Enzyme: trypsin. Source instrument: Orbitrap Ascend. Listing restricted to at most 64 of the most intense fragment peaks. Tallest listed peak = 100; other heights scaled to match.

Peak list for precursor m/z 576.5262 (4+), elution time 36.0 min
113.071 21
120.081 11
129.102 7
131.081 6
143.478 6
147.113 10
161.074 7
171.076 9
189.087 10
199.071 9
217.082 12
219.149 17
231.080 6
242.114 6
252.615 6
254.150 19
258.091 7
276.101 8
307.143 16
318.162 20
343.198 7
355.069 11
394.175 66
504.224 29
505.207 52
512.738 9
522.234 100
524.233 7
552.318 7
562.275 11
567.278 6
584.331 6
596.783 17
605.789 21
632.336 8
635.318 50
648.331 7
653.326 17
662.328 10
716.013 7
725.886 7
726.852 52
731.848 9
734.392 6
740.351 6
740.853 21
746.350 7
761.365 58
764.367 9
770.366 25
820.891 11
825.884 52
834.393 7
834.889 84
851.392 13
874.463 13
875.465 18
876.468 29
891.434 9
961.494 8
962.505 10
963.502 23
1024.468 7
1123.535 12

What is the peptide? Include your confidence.
GTIAN(deam)DKGEHVSIESEIQSC(cam)K, strong, 90%

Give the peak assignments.
129.102 -> y1-H2O, 131.081 -> a2, 147.113 -> y1, 189.087 -> int(ES-CO), 199.071 -> int(ES-H2O), 217.082 -> int(ES), 252.615 -> y4-H2O++, 254.150 -> b3-H2O, 307.143 -> y2, 318.162 -> y5++, 343.198 -> b4, 394.175 -> y3, 504.224 -> y4-H2O, 505.207 -> y4-NH3, 512.738 -> b10++, 522.234 -> y4, 562.275 -> b11++, 596.783 -> b12-H2O++, 605.789 -> b12++, 635.318 -> y5, 653.326 -> b13-H2O++, 662.328 -> b13++, 726.852 -> b14++, 740.351 -> b8-H2O, 746.350 -> y6-H2O, 761.365 -> b15-H2O++, 764.367 -> y6, 770.366 -> b15++, 825.884 -> b16-H2O++, 834.889 -> b16++, 851.392 -> y7, 891.434 -> b17++, 1024.468 -> b10, 1123.535 -> b11

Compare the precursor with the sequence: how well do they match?
The error is +0.4 ppm, given a calculated m/z of 576.5260.